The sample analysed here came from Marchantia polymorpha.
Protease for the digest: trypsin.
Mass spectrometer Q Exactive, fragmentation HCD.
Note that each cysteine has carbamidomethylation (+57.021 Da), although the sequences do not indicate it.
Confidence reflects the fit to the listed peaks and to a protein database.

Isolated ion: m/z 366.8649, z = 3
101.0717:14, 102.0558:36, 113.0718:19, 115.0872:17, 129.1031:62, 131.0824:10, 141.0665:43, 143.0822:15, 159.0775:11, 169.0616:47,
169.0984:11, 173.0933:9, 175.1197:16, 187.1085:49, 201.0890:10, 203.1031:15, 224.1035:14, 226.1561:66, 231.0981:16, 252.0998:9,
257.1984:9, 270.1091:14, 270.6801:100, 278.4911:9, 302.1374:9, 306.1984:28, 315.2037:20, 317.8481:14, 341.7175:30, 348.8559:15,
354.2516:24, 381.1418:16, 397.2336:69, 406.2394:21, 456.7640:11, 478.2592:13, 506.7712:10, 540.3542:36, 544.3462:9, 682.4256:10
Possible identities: {"EGTEAAPKKPA": 0.99}
Elemental formula: C47H79N13O17
Share of listed intensity explained: 71%
Bonds covered: 7 of 10
Cleavage: one end was not made by the enzyme
Stretches of unproven order: E1-G2, P7-K8, P10-A11
Fragment assignments: a1 at 102.0558, AA-CO internal at 115.0872, AA internal at 143.0822, a2 at 159.0775, b2-H2O at 169.0616, y2-H2O at 169.0984, EA-CO internal at 173.0933, y2 at 187.1085, EA internal at 201.0890, TE-CO internal at 203.1031, PK internal at 226.1561, TE internal at 231.0981, KK internal at 257.1984, b3-H2O at 270.1091, y5(2+) at 270.6801, TEA internal at 302.1374, y6(2+) at 306.1984, y3 at 315.2037, y7(2+) at 341.7175, PKK internal at 354.2516, y8-H2O(2+) at 397.2336, y8(2+) at 406.2394, y9(2+) at 456.7640, y5 at 540.3542, y7 at 682.4256